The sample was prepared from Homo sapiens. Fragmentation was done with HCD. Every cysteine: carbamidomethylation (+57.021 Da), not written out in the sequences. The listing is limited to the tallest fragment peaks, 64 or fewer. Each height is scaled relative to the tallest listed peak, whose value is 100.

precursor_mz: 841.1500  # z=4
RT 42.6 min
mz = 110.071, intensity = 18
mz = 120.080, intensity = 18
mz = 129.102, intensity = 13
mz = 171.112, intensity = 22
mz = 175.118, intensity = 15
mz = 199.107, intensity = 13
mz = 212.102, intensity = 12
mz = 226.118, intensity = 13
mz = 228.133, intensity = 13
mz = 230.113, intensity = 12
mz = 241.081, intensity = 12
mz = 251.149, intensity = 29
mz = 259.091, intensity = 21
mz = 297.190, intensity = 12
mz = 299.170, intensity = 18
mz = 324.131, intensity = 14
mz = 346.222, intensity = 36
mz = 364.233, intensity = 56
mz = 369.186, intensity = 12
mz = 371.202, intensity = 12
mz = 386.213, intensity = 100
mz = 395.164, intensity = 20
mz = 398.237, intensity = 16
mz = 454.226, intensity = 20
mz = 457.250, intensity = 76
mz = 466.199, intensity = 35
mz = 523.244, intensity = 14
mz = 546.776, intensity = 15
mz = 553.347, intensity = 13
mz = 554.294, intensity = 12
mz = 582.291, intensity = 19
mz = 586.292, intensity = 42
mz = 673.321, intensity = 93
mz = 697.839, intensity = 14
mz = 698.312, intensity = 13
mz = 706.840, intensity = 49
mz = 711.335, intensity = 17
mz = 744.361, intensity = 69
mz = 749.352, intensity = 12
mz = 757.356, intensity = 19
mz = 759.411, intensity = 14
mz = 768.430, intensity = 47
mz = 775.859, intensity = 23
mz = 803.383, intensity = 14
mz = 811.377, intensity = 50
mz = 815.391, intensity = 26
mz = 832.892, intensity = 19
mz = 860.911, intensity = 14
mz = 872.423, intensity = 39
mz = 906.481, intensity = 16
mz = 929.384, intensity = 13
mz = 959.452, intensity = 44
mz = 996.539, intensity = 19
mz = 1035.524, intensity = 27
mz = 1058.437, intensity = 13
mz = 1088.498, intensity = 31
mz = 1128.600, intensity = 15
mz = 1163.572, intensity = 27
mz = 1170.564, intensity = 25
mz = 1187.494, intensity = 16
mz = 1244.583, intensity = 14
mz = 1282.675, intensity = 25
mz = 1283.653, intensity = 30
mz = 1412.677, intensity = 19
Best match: HLLPPNSFEGAEEEAVQTPAGVESGAASEAPGGR (confidence 99%)
PTMs: none; Calculated monoisotopic mass: 3360.5858 Da; Precursor error: -4.4 ppm; Backbone bonds with an ion: 24 of 33; Measured neutral mass: 3360.571 Da; Order not fixed by the main ion series: H1-L2, P4-S7, P19-A20, G21-V22, P31-G33
Assigned peaks:
* 175.118 = y1
* 386.213 = y4
* 457.250 = y5
* 586.292 = y6
* 673.321 = y7
* 744.361 = y8
* 815.391 = y9
* 872.423 = y10
* 959.452 = y11
* 1088.498 = y12
* 1244.583 = y14
* 1412.677 = y16
* 706.840 = y16 2+
* 757.356 = y17 2+
* 251.149 = b2
* 364.233 = b3
* 759.411 = b7
* 906.481 = b8
* 1035.524 = b9
* 546.776 = b10 2+
* 1163.572 = b11
* 582.291 = b11 2+
* 711.335 = b13 2+
* 775.859 = b14 2+
* 811.377 = b15 2+
* 860.911 = b16 2+
* 369.186 = y4-NH3
* 697.839 = y16-H2O 2+
* 346.222 = b3-H2O
* 371.202 = b7-H2O 2+
* 171.112 = int AV
* 199.107 = int TP
* 212.102 = int PN
* 226.118 = int PAG
* 228.133 = int VQ
* 230.113 = int QT
* 241.081 = int EE-H2O
* 259.091 = int EE
* 299.170 = int AVQ
* 454.226 = int PAGVE
* 110.071 = immonium H
* 120.080 = immonium F